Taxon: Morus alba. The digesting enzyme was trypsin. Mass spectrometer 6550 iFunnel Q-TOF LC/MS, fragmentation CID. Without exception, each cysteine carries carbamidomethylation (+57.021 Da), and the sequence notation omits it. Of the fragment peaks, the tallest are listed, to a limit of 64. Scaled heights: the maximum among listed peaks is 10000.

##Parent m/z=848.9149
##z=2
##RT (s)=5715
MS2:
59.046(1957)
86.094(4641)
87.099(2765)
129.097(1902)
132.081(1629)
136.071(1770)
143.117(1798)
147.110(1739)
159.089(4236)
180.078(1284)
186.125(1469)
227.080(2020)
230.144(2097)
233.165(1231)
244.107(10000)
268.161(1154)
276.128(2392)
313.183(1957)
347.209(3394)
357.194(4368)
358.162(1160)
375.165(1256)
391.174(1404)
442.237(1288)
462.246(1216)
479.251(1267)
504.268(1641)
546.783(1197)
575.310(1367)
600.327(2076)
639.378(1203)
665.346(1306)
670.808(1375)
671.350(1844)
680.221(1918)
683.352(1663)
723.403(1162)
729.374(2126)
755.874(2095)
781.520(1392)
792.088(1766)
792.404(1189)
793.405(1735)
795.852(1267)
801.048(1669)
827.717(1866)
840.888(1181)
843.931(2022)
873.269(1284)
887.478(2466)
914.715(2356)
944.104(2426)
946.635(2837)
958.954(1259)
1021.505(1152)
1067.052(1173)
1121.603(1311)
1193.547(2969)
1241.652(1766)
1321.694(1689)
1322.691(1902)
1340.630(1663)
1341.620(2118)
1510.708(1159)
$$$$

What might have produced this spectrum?
  WGIFGDDIQWNFAK, probability 0.99

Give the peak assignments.
244.107 -> b2 | 86.094 -> imm L/I | 357.194 -> b3 | 159.089 -> a1 | 347.209 -> y3-H2O | 1193.547 -> y10 | 755.874 -> y13^2 | 147.110 -> y1 | 793.405 -> y6 | 1340.630 -> y11 | 504.268 -> b4 | 670.808 -> y11^2 | 665.346 -> y5 | 1510.708 -> y13 | 1021.505 -> y8

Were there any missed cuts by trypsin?
Zero missed sites.

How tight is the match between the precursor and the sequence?
Taking 848.9095 as the calculated m/z, the error equals +6.3 ppm.